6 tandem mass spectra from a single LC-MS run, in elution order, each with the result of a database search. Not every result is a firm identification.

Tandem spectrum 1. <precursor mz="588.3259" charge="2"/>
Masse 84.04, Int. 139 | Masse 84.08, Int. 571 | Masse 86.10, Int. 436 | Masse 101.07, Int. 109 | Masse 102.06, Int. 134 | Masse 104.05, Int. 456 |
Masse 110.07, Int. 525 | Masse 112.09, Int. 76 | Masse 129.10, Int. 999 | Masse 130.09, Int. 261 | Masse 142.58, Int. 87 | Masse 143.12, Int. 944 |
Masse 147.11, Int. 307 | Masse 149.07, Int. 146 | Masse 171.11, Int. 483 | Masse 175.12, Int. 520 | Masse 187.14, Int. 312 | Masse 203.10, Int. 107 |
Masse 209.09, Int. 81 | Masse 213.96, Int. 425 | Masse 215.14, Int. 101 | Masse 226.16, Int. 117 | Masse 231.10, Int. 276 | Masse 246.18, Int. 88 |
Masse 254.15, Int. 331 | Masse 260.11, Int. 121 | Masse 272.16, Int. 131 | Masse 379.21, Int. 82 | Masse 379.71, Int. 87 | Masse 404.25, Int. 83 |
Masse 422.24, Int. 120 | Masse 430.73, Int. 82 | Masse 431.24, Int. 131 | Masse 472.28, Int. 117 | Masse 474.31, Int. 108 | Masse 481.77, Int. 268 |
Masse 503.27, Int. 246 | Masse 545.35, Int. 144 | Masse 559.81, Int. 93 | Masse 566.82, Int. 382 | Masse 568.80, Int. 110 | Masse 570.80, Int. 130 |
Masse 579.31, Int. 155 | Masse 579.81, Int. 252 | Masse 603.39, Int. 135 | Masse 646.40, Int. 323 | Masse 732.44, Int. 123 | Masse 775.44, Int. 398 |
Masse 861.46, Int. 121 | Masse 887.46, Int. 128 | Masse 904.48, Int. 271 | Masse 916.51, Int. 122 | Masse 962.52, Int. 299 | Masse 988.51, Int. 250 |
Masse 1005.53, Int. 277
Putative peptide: GLTEETAK[Carbamyl]KR
Confidence in the match: low
Close rivals: GLTEETAKK[Carbamyl]R - low
The doubt is over which residue is modified.
Fragment annotation for the first candidate: 84.04 immonium E-H2O, 84.08 immonium K-NH3, 86.10 immonium L/I, 102.06 immonium E, 112.09 immonium R-NH3, 143.12 a2, 171.11 b2, 175.12 y1, 203.10 internal TE-CO, 231.10 internal TE, 254.15 b3-H2O, 272.16 b3, 379.21 y6-H2O^2+, 379.71 y6-NH3^2+, 474.31 y3, 503.27 y8^2+, 545.35 y4, 559.81 y9^2+, 579.81 p-NH3^2+, 646.40 y5, 775.44 y6, 887.46 y7-NH3, 904.48 y7, 988.51 y8-NH3, 1005.53 y8

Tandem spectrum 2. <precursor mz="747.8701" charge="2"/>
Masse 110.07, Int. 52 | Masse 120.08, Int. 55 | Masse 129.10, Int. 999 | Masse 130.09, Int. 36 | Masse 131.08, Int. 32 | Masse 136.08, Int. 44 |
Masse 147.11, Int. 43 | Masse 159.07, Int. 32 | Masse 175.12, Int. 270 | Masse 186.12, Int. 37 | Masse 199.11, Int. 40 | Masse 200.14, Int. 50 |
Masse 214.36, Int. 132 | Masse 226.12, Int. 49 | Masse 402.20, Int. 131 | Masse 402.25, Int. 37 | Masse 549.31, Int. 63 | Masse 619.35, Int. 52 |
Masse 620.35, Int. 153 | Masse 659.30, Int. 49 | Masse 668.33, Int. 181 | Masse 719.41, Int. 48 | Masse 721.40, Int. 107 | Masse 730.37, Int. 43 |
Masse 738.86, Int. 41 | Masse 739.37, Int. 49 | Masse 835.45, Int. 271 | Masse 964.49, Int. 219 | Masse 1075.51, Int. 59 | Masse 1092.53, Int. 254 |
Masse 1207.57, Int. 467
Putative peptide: SAKDQENTAFQVR selected as M+1
Confidence in the match: high
Intensity explained: 60%
Fragment annotation: 120.08 immonium F, 131.08 a2, 159.07 b2, 175.12 y1, 200.14 internal AK, 402.20 b4, 402.25 y3, 549.31 y4, 620.35 y5, 659.30 b6, 668.33 y11^2+, 721.40 y6, 738.86 p-NH3^2+, 835.45 y7, 964.49 y8, 1075.51 y9-NH3, 1092.53 y9, 1207.57 y10

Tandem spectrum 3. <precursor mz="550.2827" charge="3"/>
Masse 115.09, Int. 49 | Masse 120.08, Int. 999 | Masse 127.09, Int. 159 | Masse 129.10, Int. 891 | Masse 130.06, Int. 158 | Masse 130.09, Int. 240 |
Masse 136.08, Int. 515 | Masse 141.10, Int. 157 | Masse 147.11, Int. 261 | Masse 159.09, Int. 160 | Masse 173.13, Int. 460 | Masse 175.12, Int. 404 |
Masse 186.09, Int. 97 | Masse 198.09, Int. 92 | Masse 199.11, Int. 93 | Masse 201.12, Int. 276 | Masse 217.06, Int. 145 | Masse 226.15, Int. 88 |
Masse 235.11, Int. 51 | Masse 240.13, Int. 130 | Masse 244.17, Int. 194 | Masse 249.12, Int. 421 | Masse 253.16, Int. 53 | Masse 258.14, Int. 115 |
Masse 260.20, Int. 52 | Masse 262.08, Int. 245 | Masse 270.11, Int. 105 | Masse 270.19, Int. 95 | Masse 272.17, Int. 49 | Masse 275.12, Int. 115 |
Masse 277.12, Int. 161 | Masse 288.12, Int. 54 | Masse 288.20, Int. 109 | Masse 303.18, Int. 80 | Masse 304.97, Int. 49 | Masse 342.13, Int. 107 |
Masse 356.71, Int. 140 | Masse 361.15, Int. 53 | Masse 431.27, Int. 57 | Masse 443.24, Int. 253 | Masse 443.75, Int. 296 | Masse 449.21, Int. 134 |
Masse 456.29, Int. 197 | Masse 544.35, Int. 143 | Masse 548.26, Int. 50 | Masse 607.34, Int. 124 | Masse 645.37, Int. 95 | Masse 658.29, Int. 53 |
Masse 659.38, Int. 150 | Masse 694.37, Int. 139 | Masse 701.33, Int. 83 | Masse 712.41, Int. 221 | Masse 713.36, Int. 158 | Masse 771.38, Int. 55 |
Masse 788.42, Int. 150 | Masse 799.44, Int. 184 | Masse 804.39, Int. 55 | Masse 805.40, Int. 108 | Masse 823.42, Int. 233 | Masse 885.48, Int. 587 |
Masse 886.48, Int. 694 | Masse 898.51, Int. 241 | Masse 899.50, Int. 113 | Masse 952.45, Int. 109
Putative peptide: M[Oxidation]NVEGTLPEDLKQR selected as M+3
Confidence in the match: high
Intensity explained: 26%
Fragment annotation: 175.12 y1, 198.09 b2-CH4SO, 262.08 b2, 303.18 y2, 361.15 b3, 431.27 y3, 443.24 y7^2+, 443.75 y7^2+ 13C, 544.35 y4, 659.38 y5, 788.42 y6, 885.48 y7, 886.48 y7 13C

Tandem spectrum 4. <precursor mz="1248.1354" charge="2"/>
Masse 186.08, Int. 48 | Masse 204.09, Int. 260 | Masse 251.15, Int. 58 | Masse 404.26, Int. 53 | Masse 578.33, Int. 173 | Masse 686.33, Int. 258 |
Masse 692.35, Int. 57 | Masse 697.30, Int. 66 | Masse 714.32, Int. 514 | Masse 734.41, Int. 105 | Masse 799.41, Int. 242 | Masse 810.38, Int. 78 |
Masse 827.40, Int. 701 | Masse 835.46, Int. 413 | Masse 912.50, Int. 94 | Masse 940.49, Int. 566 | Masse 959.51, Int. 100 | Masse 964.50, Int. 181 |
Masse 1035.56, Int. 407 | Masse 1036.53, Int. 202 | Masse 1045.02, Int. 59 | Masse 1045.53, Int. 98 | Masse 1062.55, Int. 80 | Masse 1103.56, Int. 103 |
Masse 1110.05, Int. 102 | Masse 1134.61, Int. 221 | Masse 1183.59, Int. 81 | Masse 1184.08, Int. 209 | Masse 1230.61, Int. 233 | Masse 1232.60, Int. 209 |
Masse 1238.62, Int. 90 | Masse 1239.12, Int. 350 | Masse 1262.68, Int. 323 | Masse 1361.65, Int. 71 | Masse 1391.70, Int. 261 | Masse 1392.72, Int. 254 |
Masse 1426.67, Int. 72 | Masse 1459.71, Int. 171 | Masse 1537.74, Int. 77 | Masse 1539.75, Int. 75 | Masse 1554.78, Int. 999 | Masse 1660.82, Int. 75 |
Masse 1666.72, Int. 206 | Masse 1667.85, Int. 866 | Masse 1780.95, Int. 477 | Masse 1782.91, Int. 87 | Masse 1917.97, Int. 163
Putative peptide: YLEGNHLIYEQVAETGVSSTRK selected as M+1
Confidence in the match: high
Intensity explained: 81%
Fragment annotation: 251.15 internal HL, 404.26 y3, 578.33 y5, 686.33 a6, 697.30 b6-NH3, 714.32 b6, 734.41 y7, 799.41 a7, 810.38 b7-NH3, 827.40 b7, 835.46 y8, 940.49 b8, 959.51 y17^2+, 964.50 y9, 1035.56 y10, 1036.53 y19-NH3^2+, 1045.02 y19^2+, 1045.53 y19^2+ 13C, 1103.56 b9, 1134.61 y11, 1232.60 b10, 1238.62 p-H2O^2+, 1239.12 p-NH3^2+, 1262.68 y12, 1391.70 y13, 1459.71 b12, 1537.74 y14-NH3, 1554.78 y14, 1667.85 y15, 1780.95 y16, 1917.97 y17

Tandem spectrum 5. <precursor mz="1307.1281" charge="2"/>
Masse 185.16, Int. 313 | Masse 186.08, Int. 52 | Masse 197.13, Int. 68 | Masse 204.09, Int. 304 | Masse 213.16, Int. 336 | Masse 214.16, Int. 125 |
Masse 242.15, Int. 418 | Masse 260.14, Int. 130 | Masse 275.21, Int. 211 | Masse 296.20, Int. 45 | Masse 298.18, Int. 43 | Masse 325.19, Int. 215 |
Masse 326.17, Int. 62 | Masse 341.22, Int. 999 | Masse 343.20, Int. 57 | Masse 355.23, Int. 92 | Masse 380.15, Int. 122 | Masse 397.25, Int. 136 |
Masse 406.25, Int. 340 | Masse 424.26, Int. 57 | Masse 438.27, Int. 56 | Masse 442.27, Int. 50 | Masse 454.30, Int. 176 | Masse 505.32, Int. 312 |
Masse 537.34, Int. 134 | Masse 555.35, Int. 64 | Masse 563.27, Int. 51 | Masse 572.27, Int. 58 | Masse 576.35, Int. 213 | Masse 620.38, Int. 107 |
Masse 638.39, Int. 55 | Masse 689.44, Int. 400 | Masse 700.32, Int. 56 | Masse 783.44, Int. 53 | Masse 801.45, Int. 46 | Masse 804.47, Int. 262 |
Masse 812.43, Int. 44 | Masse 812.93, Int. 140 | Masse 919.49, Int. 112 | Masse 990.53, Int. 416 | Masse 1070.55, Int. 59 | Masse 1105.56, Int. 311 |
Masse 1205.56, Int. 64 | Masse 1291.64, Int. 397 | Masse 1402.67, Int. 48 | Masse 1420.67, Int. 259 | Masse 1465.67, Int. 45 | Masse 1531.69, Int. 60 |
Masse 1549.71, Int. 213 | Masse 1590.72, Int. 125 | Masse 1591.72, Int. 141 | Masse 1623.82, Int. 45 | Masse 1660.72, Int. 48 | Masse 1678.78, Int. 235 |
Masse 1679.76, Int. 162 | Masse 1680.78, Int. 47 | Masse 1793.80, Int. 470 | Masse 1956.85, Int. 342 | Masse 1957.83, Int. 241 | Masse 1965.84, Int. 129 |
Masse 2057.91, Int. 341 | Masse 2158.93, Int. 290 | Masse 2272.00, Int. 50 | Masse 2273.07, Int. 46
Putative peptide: VLQLTTYDEEEWDADDLAVMKK selected as M+1
Confidence in the match: high
Intensity explained: 77%
Fragment annotation: 185.16 a2, 213.16 b2, 214.16 internal LQ-CO, 242.15 internal LQ, 260.14 internal MK, 275.21 y2, 325.19 internal QLT-H2O, 341.22 b3, 343.20 internal QLT, 355.23 internal LQL, 380.15 internal TYD, 406.25 y3, 454.30 b4, 505.32 y4, 537.34 b5-H2O, 555.35 b5, 576.35 y5, 638.39 b6-H2O, 689.44 y6, 801.45 b7-H2O, 804.47 y7, 919.49 y8, 990.53 y9, 1105.56 y10, 1291.64 y11, 1402.67 y12-H2O, 1420.67 y12, 1531.69 y13-H2O, 1549.71 y13, 1678.78 y14, 1793.80 y15, 1956.85 y16, 2057.91 y17, 2158.93 y18, 2272.00 y19

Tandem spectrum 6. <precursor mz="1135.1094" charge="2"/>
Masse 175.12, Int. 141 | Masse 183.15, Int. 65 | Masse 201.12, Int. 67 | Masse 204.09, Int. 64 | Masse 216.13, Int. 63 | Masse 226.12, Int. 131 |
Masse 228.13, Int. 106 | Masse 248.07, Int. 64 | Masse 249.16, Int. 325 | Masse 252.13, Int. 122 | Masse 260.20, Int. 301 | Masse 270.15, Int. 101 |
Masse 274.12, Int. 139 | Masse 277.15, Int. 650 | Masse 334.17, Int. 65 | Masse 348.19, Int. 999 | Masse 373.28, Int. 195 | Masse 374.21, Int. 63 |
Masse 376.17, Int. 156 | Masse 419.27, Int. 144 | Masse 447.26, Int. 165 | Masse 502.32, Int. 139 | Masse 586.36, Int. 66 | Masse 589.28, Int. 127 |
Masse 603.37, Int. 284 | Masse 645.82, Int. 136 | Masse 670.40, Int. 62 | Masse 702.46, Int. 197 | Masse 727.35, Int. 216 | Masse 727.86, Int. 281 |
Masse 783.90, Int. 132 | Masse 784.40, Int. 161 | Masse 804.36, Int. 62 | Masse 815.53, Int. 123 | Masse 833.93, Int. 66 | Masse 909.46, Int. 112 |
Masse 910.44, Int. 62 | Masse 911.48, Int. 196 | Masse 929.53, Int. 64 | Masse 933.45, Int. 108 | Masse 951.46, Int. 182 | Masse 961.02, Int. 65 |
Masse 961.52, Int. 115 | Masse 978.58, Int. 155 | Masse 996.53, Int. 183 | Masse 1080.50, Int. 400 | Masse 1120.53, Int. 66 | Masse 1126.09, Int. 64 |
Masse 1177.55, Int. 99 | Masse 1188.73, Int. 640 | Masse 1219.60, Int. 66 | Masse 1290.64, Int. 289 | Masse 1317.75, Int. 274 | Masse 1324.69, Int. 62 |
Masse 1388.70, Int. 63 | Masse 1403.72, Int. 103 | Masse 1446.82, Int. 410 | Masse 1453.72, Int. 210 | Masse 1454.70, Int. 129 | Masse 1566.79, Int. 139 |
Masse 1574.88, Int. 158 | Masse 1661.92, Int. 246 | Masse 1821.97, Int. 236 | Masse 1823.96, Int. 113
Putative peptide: LYAVC[Carbamidomethyl]SKEEPIYIVTELLK selected as M+1
Confidence in the match: high
Intensity explained: 81%
Fragment annotation: 201.12 internal VT, 216.13 internal SK, 248.07 internal C[Carbamidomethyl]S, 249.16 a2, 260.20 y2, 277.15 b2, 334.17 internal YAV, 348.19 b3, 373.28 y3, 374.21 internal PIY, 376.17 internal C[Carbamidomethyl]SK, 419.27 a4, 447.26 b4, 502.32 y4, 586.36 y10-NH3^2+, 589.28 b10^2+, 603.37 y5, 645.82 b11^2+, 727.35 b12^2+, 727.86 b12^2+ 13C, 783.90 b13^2+, 784.40 b13^2+ 13C, 815.53 y7, 911.48 y15^2+, 933.45 b8-H2O, 951.46 b8, 961.02 y16^2+, 961.52 y16^2+ 13C, 978.58 y8, 996.53 y17^2+, 1080.50 b9, 1126.09 p-NH3^2+, 1177.55 b10, 1188.73 y10, 1290.64 b11, 1317.75 y11, 1446.82 y12, 1453.72 b12, 1566.79 b13, 1574.88 y13, 1661.92 y14, 1821.97 y15

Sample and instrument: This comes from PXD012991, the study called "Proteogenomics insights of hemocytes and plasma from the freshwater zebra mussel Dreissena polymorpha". Taxon: Dreissena polymorpha. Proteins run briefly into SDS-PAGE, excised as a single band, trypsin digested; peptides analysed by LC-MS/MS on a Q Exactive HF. Digestion enzyme: trypsin.